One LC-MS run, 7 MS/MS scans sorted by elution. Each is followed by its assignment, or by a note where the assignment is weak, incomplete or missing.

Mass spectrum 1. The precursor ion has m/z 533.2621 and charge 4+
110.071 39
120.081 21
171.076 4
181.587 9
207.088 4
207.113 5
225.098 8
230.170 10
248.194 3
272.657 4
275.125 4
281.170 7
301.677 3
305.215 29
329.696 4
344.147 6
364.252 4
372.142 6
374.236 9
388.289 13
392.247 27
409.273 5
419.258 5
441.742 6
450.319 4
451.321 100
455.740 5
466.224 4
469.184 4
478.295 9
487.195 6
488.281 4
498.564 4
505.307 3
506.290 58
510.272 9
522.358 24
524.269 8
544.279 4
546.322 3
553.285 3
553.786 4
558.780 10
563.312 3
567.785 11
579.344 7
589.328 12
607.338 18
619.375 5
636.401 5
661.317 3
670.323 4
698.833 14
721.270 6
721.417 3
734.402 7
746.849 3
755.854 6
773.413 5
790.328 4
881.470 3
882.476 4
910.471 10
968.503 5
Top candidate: [+304.2071]-SNTPS[+79.9663]HHSFDNAK[+304.2071] (prob. 95%)
Modified residues: a TMTpro tag on the N-terminus, phosphorylation on S5 and a TMTpro tag on K13
Theoretical neutral mass: 2129.0188 Da
Precursor mass error: +0.2 ppm
Source protein: GYF domain-containing protein (PF3D7_0604500, C6KSP3)
Assigned peaks:
  451.321 y(1)
  506.290 b(2)
  110.071 immonium H
  305.215 tag ion
  392.247 b(1)
  522.358 y(2)
  120.081 immonium F
  607.338 b(3)
  698.833 b(10)-H3PO4 2+
  589.328 b(3)-H2O
  567.785 b(8)-H3PO4 2+
  910.471 b(6)-H3PO4
  478.295 a(2)
  524.269 b(7)-H3PO4 2+
  225.098 internal HS
  579.344 a(3)
  734.402 y(4)-NH3
  487.195 internal HSFD
  755.854 b(11)-H3PO4 2+
  636.401 y(3)
  619.375 y(3)-NH3
  455.740 b(6)-H3PO4 2+
  968.503 y(6)-NH3
  773.413 b(5)-H3PO4
  275.125 internal HH
  364.252 a(1)
  488.281 b(2)-H2O
  553.786 y(7)-NH3 2+ isotope
  207.088 internal HS-H2O
  881.470 y(5)-NH3
  553.285 y(7)-NH3 2+

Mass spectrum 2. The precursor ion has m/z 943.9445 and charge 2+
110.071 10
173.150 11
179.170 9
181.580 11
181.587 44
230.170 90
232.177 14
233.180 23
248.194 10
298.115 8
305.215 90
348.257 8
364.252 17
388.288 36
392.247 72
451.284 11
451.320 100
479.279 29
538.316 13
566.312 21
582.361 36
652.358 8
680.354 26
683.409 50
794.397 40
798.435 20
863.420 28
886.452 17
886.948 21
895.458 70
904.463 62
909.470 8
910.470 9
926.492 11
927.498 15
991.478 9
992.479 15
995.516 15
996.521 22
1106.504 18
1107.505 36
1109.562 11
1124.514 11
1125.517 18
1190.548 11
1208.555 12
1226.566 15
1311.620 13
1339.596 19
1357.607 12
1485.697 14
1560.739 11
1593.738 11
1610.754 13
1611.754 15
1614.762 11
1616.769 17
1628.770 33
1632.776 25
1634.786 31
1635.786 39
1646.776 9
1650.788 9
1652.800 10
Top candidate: [+304.2071]-SSSNNS[+79.9663]QDTMK[+304.2071] (prob. 99%)
Modified residues: a TMTpro tag on the N-terminus, phosphorylation on S6 and a TMTpro tag on K11
Theoretical neutral mass: 1885.8738 Da
Precursor mass error: +0.3 ppm
Source protein: ENTH domain-containing protein (PF3D7_1459600, Q8IKN5)
Assigned peaks:
  451.320 y(1)
  305.215 tag ion
  392.247 b(1)
  683.409 y(3)
  794.397 b(5)
  582.361 y(2)
  479.279 b(2)
  863.420 b(6)-H3PO4
  680.354 b(4)
  566.312 b(3)
  798.435 y(4)
  1106.504 b(8)-H3PO4
  364.252 a(1)
  995.516 y(6)-H3PO4
  538.316 a(3)
  926.492 y(5)
  451.284 a(2)
  1109.562 y(7)-H3PO4
  991.478 b(7)-H3PO4
  652.358 a(4)
  909.470 y(5)-NH3

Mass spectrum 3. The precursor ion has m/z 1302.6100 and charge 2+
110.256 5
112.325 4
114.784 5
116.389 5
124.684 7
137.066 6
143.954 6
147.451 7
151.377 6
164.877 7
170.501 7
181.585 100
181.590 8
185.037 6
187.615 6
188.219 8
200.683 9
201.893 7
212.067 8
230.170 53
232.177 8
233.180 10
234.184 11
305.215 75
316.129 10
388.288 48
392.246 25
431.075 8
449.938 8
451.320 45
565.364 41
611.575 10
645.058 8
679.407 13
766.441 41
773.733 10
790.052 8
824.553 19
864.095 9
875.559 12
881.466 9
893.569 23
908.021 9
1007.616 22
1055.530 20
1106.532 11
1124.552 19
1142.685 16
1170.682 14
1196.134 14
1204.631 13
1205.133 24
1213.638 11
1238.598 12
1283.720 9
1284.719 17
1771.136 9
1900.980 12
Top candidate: [+304.2071]-SK[+304.2071]S[+79.9663]NYNS[+79.9663]SSDSNNK[+304.2071] (prob. 95%)
Modified residues: a TMTpro tag on the N-terminus, a TMTpro tag on K2, phosphorylation on S3, phosphorylation on S7 and a TMTpro tag on K14
Theoretical neutral mass: 2603.2087 Da
Precursor mass error: -1.3 ppm
Source protein: CRAL/TRIO domain-containing protein, putative (PF3D7_0920700, Q8I2U6)
Assigned peaks:
  305.215 tag ion
  451.320 y(1)
  766.441 y(4)
  565.364 y(2)
  392.246 b(1)
  893.569 b(3)-H3PO4
  1007.616 b(4)-H3PO4
  1055.530 y(7)
  824.553 b(2)
  1124.552 y(8)-H3PO4
  1284.719 b(6)-H3PO4
  1170.682 b(5)-H3PO4
  679.407 y(3)
  1238.598 y(9)-H3PO4
  881.466 y(5)

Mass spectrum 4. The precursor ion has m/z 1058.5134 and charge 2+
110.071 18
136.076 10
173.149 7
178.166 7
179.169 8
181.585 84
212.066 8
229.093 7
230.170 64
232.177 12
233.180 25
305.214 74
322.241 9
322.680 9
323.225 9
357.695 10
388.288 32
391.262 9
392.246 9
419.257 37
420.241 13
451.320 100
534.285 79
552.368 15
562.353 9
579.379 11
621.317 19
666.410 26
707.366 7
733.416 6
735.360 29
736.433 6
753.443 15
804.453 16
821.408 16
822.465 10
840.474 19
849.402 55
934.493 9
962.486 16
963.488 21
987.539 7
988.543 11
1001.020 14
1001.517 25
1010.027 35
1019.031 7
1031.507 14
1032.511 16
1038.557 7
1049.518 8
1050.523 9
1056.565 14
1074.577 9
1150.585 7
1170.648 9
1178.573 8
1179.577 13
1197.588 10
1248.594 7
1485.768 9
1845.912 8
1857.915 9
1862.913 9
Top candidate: [+304.2071]-NDSNNLS[+79.9663]FSSSQK[+304.2071] (prob. 95%)
Modified residues: a TMTpro tag on the N-terminus, phosphorylation on S7 and a TMTpro tag on K13
Theoretical neutral mass: 2115.0131 Da
Precursor mass error: -0.4 ppm
Source protein: Major facilitator superfamily-related transporter, putative (PF3D7_0614300, C6KSY4)
Assigned peaks:
  451.320 y(1)
  534.285 b(2)
  305.214 tag ion
  849.402 b(5)
  419.257 b(1)
  735.360 b(4)
  666.410 y(3)
  621.317 b(3)
  840.474 y(5)
  1032.511 b(7)-H3PO4 isotope
  962.486 b(6)
  821.408 a(5)
  753.443 y(4)
  1031.507 b(7)-H3PO4
  1056.565 y(7)-H3PO4
  579.379 y(2)
  822.465 y(5)-H2O
  562.353 y(2)-NH3
  391.262 a(1)
  934.493 a(6)
  1049.518 p-H2O 2+
  1178.573 b(8)-H3PO4
  987.539 y(6)
  707.366 a(4)
  229.093 internal NN

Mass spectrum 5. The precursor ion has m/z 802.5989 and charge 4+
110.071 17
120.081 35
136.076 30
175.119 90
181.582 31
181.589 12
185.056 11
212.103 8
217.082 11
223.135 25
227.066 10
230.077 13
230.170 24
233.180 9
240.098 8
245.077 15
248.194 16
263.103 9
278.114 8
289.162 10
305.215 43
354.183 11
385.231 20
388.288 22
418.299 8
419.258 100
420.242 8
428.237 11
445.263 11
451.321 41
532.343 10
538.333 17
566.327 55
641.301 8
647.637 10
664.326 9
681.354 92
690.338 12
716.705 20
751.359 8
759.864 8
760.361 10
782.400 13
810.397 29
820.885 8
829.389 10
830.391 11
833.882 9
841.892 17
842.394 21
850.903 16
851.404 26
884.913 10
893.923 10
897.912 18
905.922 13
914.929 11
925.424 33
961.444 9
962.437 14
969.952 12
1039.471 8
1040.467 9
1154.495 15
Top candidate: [+304.2071]-NFDEDNDQQYNVS[+79.9663]FERDFDNRR (prob. 65%); [+304.2071]-NFDEDNDQQY[+79.9663]NVSFERDFDNRR (prob. 20%)
Source protein: GYF domain-containing protein (PF3D7_0604500, C6KSP3)
Assigned peaks, assuming the first:
  419.258 b(1)
  681.354 b(3)
  175.119 y(1)
  566.327 b(2)
  305.215 tag ion
  120.081 immonium F
  925.424 b(5)
  136.076 immonium Y
  810.397 b(4)
  223.135 y(3) 2+
  538.333 a(2)
  245.077 internal DE
  1154.495 b(7)
  782.400 a(4)
  230.077 internal DN
  690.338 y(5)-NH3
  354.183 y(5) 2+
  217.082 internal DE-CO
  445.263 y(3)
  428.237 y(3)-NH3
  227.066 internal DE-H2O
  1040.467 b(6) isotope
  664.326 b(3)-NH3
  263.103 internal FD
  1039.471 b(6)
  278.114 internal YN

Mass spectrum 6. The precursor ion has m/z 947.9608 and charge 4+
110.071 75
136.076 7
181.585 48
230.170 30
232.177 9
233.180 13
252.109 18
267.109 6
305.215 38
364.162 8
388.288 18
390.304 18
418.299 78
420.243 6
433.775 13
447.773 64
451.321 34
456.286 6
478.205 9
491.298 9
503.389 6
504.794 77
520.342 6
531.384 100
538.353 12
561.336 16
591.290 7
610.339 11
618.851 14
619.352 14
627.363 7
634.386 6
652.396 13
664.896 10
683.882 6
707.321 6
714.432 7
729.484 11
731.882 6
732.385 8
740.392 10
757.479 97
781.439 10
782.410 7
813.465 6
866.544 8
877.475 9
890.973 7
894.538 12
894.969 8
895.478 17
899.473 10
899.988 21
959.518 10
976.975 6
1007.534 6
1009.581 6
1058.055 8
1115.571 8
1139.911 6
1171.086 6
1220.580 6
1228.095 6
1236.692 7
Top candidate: [+304.2071]-ILPEHNIDQDT[+79.9663]NYEES[+79.9663]VK[+304.2071]NENSK[+304.2071] (prob. 55%); [+304.2071]-ILPEHNIDQDTNY[+79.9663]EES[+79.9663]VK[+304.2071]NENSK[+304.2071] (prob. 30%); [+304.2071]-ILPEHNIDQDT[+79.9663]NY[+79.9663]EESVK[+304.2071]NENSK[+304.2071] (prob. 15%)
Source protein: Triose or hexose phosphate/phosphate translocator, putative (PF3D7_1218400, Q8I5M4)
Assigned peaks, assuming the first:
  531.384 b(2)
  757.479 b(4)
  418.299 b(1)
  504.794 b(6) 2+
  110.071 immonium H
  447.773 b(5) 2+
  305.215 tag ion
  451.321 y(1)
  252.109 internal HN
  390.304 a(1)
  895.478 y(5)
  561.336 b(7) 2+
  619.352 b(8) 2+ isotope
  618.851 b(8) 2+
  652.396 y(3)
  538.353 y(2)
  894.538 b(5)
  729.484 a(4)
  610.339 b(8)-NH3 2+
  740.392 b(10) 2+
  781.439 y(4)
  877.475 y(5)-H2O
  478.205 internal PEHN
  732.385 b(10)-NH3 2+ isotope
  364.162 internal PEH
  866.544 a(5)
  136.076 immonium Y
  591.290 internal PEHNI
  1236.692 b(8)
  267.109 internal EH
  503.389 a(2)
  1228.095 y(15)-H3PO4 2+
  634.386 y(3)-H2O
  520.342 y(2)-H2O
  731.882 b(10)-NH3 2+

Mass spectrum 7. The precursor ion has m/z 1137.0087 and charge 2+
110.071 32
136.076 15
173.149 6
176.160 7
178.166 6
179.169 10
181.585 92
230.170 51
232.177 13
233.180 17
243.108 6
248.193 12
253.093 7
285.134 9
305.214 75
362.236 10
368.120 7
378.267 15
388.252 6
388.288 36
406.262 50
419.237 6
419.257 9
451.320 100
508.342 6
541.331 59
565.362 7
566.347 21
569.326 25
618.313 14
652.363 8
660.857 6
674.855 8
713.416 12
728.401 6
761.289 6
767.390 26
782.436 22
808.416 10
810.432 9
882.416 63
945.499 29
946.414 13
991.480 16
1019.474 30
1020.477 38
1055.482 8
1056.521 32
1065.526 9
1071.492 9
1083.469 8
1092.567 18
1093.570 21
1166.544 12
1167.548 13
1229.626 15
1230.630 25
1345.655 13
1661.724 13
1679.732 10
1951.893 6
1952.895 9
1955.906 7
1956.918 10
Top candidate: [+304.2071]-TYM[+15.9949]DDHFYS[+79.9663]FDK[+304.2071] (prob. 99%)
Modified residues: a TMTpro tag on the N-terminus, oxidation on M3, phosphorylation on S9 and a TMTpro tag on K12
Theoretical neutral mass: 2272.0045 Da
Precursor mass error: -0.7 ppm
Assigned peaks:
  451.320 y(1)
  305.214 tag ion
  882.416 b(5)-CH4SO
  541.331 a(2)
  406.262 b(1)
  1020.477 b(6)-CH4SO isotope
  110.071 immonium H
  1019.474 b(6)-CH4SO
  945.499 y(5)-H3PO4
  767.390 b(4)-CH4SO
  569.326 b(2)
  782.436 y(4)-H3PO4
  1093.570 y(6)-H3PO4 isotope
  566.347 y(2)
  1092.567 y(6)-H3PO4
  378.267 a(1)
  136.076 immonium Y
  1229.626 y(7)-H3PO4
  1167.548 b(7)-CH4SO isotope
  946.414 b(5)
  1166.544 b(7)-CH4SO
  713.416 y(3)
  652.363 b(3)-CH4SO
  1083.469 b(6)
  1055.482 a(6)
  368.120 internal DDH

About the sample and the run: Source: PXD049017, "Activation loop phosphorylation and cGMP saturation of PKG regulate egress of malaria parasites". organism=Plasmodium falciparum 3D7. The sample: strain: 3D7; material: schizonts; treatment: compound 2 for 2 h then washout for 15 min; extract: phosphopeptides (SMOAC TiO2 and Fe-NTA), high pH reversed-phase fraction; tmt mix: PKG-GFP control, pkg T695A and pkg T695E lines (rapamycin treated), 3 biological x 2 technical replicates; fraction: 4. Protease used: trypsin. Spectra were acquired by HCD fragmentation; the instrument was Orbitrap Eclipse.